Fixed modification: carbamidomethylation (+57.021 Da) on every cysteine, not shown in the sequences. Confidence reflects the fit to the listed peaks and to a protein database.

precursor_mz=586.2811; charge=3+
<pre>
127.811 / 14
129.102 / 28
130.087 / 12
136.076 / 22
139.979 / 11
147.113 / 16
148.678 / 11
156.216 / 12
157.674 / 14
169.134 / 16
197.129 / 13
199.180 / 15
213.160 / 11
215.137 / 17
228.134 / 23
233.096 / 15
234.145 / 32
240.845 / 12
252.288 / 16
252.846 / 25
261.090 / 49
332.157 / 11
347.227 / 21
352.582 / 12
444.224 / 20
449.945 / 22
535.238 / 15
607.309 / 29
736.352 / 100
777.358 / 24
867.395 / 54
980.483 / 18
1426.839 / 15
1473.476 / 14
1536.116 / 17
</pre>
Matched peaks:
147.113 → y1 +K
234.145 → y2 +S
347.227 → y3 +L
607.309 → y5 +ME
736.352 → y6 +E
867.395 → y7 +M
980.483 → y8 +L
228.134 → b2 +LN
535.238 → b4 +CF
777.358 → b6 +LE
129.102 → y1-H2O
130.087 → y1-NH3
233.096 → internal ME-CO
261.090 → internal ME
Matches: {"LNCFLELMEMELSK": "99%"}
Mods: only the fixed ones
Formula: C76H125N17O24S3
Calculated monoisotopic mass: 1755.8246 Da
Precursor error: -1.8 ppm
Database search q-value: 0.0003
Order not shown by the fragments: L1-N2, C3-F4, L5-E6, M10-E11

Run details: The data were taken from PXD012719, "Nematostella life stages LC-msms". organism=Nematostella vectensis. The protease used was trypsin. Setup: Q Exactive, HCD.